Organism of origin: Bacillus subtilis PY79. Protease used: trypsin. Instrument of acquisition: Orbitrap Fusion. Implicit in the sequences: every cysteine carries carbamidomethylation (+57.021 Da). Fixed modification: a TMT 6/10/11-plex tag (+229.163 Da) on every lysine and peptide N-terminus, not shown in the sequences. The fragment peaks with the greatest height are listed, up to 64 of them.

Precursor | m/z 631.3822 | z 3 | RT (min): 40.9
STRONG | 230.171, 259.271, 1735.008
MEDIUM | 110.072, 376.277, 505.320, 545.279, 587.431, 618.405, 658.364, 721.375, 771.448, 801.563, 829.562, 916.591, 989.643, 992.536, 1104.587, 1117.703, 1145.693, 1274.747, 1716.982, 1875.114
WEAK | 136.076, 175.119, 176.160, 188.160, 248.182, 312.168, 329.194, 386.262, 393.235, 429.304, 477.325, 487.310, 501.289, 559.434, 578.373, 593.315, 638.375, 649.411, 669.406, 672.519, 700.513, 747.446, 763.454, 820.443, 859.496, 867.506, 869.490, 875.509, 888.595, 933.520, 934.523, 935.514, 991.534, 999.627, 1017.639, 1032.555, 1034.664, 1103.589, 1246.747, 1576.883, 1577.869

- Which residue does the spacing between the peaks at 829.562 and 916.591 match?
  With a residue mass of 87.032, serine (S) matches the gap of 87.029.

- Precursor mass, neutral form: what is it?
  M = (m/z − 1.00728) × 3 = 1891.125 Da.

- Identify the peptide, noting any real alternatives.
  KIESTQELEK
ID confidence: secure
Other possibilities: none

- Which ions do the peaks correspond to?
  230.171,tag ion
376.277,y1
487.310,y2-H2O
505.320,y2
559.434,a1
587.431,b1
618.405,y3
672.519,a2
700.513,b2
747.446,y4
801.563,a3
829.562,b3
875.509,y5
888.595,a4
916.591,b4
989.643,a5
999.627,b5-H2O
1017.639,b5
1117.703,a6
1145.693,b6
1246.747,a7
1274.747,b7
Likely co-fragmented peptide: DAEIIYGHNATTK, charge 3, m/z 631.02; its peaks: y2 477.325, b3 545.279, y3 578.373, y4 649.411, b4 658.364, y5 763.454, b5 771.448, b7 991.534